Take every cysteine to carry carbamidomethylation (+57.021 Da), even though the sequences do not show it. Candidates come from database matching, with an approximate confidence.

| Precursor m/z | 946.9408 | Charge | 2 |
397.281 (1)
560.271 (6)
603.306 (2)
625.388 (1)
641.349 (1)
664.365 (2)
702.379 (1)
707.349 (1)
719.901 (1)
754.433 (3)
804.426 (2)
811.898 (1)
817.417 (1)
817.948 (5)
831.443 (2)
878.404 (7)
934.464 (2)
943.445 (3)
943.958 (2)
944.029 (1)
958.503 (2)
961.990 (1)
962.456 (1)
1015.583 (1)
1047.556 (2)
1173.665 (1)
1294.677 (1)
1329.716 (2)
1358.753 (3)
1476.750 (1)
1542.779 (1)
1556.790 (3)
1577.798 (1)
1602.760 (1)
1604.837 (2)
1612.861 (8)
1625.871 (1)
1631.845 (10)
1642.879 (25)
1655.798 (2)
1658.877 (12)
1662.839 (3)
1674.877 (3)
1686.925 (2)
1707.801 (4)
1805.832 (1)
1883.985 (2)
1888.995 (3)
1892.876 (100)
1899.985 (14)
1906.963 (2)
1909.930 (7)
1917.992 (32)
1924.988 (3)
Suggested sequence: SPAESCDVLGDIQTCIK, probability 0.60
Labelled peaks: 934.464 [y8] | 1047.556 [y9] | 1805.832 [y16] | 1892.876 [prec]

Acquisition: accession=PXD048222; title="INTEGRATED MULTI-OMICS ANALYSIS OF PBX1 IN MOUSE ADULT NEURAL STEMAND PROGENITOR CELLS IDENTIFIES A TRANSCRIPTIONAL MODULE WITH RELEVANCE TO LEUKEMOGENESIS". This sample is of Mus musculus origin. The enzyme used for digestion was trypsin. Data acquired on timsTOF Pro 2. These are deconvoluted peaks, so an ion of higher charge, the precursor included, can appear at its 1+ m/z.